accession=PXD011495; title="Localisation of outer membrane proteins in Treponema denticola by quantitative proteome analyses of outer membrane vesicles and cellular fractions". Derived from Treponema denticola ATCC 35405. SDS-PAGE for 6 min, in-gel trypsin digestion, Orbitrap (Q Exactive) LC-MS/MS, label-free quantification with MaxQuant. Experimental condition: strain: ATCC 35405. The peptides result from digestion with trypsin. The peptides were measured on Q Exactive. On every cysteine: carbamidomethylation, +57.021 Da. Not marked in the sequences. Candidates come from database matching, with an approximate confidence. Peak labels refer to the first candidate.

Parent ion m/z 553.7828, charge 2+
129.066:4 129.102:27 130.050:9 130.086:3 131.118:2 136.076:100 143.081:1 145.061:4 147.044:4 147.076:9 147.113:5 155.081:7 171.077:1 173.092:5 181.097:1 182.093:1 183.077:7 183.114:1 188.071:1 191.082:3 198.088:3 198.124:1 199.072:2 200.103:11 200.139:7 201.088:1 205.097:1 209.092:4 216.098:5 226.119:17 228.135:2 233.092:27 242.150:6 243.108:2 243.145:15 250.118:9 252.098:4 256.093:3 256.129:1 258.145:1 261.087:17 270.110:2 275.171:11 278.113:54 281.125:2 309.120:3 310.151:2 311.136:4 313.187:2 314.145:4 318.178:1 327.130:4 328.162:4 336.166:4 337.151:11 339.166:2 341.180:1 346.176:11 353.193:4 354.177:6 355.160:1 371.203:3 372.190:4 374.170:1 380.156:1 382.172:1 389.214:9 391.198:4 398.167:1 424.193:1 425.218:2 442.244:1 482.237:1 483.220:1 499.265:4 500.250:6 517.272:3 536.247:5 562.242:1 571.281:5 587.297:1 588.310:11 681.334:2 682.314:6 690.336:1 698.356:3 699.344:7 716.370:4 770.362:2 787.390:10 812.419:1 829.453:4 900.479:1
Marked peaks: 147.076: y1, 275.171: y2, 389.214: y3, 517.272: y4, 588.310: y5, 716.370: y6, 829.453: y7, 278.113: b2, 391.198: b3, 129.066: y1-H2O, 130.050: y1-NH3, 258.145: y2-NH3, 371.203: y3-H2O, 372.190: y3-NH3, 499.265: y4-H2O, 500.250: y4-NH3, 571.281: y5-NH3, 699.344: y6-NH3, 812.419: y7-NH3, 261.087: b2-NH3, 374.170: b3-NH3, 250.118: a2, 200.103: int(QA), 200.139: int(NI-CO), 228.135: int(NI), 242.150: int(IQ), 243.108: int(QN), 243.145: int(NK), 313.187: int(IQA), 314.145: int(AQN), 328.162: int(QAQ), 442.244: int(AQNK), 136.076: imm(Y)
ID: YNIQAQNKQ [99%]
Cleavages seen: 7 of 8 | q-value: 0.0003 | Protein's organism: Treponema denticola | Observed mass: 1105.551 Da | Order not fixed by the main ion series: Y1-N2